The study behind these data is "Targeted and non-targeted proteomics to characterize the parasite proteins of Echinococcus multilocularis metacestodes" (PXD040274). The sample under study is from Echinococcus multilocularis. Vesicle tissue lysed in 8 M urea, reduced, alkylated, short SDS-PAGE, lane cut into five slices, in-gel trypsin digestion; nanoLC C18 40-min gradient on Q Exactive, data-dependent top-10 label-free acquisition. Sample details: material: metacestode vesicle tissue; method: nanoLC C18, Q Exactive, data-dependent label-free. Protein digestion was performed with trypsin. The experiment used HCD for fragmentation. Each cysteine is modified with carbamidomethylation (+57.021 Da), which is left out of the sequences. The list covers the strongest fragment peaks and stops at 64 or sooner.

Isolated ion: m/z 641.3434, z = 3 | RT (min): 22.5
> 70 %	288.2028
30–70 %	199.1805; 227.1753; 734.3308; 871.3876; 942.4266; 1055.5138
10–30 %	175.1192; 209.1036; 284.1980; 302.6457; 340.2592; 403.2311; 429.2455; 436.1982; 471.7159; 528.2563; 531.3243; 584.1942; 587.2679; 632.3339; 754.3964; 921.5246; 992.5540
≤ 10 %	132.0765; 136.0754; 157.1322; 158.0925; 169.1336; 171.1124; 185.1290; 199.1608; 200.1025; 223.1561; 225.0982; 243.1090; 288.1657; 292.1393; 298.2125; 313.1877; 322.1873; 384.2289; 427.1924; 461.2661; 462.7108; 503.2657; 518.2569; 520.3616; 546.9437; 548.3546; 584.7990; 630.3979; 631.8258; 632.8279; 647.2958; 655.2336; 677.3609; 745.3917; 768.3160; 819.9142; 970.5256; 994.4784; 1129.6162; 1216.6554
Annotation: 175.1192 y1 +R, 531.3243 y5, 630.3979 y6 +V, 384.2289 y7(2+) +H, 921.5246 y9 +PG, 461.2661 y9(2+), 992.5540 y10 +A, 1129.6162 y11 +H, 1216.6554 y12 +S, 677.3609 y13(2+) +H, 754.3964 y15(2+) +PG, 819.9142 y16(2+) +M, 546.9437 y16(3+), 171.1124 b2 +IG, 284.1980 b3 +I, 158.0925 y1-17, 745.3917 y15-18(2+), 292.1393 int PGH, 587.2679 int PGHSHA
Possible identities:
1. IGIMPGHSHAPGHVGIVSR: 0.99
Modified residues: none
Calculated mass: 1921.0105 Da
Error: -1.1 ppm
Explained intensity: 23%
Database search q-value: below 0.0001
Protein: Succinate--CoA ligase [ADP/GDP-forming] subunit alpha, mitochondrial (EmuJ_001199000, A0A068XYV5)
Precursor neutral mass: 1921.008 Da
Stretches of unproven order: I1-G2, P5-G6, P11-G12, G15-S18